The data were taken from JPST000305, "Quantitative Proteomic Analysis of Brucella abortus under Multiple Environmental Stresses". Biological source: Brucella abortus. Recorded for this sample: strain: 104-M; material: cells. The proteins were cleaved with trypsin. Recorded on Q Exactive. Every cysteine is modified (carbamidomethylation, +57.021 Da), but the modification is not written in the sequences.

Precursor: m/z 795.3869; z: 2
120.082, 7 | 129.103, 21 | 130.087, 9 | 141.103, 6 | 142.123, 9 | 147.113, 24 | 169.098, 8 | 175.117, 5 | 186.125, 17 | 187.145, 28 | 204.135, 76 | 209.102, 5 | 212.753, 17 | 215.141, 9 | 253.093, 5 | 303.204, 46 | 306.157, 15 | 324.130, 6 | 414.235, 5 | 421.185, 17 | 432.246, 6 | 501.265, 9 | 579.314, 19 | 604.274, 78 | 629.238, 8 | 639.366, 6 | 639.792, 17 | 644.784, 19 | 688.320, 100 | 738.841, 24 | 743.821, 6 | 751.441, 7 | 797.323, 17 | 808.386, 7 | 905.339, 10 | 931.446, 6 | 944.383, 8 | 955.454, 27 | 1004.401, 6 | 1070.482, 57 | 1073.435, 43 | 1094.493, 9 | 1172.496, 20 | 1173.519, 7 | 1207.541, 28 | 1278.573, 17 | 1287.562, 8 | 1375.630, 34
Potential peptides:
1) ITPAHDFNDFEVGK	near certain
Calculated monoisotopic mass: 1588.7522 Da
Matched intensity: 77%
Cleavages seen: 12 of 13
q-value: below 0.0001
Protein: Valine--tRNA ligase (valS, Q57DG5)
Position in protein: 282-295
Taxon: Brucella abortus
Order not fixed by the main ion series: N8-D9
Annotation:
| m/z | ion |
|---|---|
| 120.082 | F immonium |
| 129.103 | y1-18 |
| 130.087 | y1-17 |
| 141.103 | internal PA-28 |
| 147.113 | y1 |
| 169.098 | internal PA |
| 186.125 | y2-18 |
| 187.145 | a2 |
| 204.135 | y2 |
| 209.102 | internal AH |
| 215.141 | b2 |
| 253.093 | internal HD |
| 303.204 | y3 |
| 306.157 | internal PAH |
| 324.130 | internal AHD |
| 414.235 | y4-18 |
| 421.185 | internal PAHD |
| 432.246 | y4 |
| 579.314 | y5 |
| 604.274 | y10(2+) |
| 639.792 | y11(2+) |
| 688.320 | y12(2+) |
| 738.841 | y13(2+) |
| 808.386 | y7 |
| 955.454 | y8 |
| 1070.482 | y9 |
| 1207.541 | y10 |
| 1278.573 | y11 |
| 1287.562 | b11 |
| 1375.630 | y12 |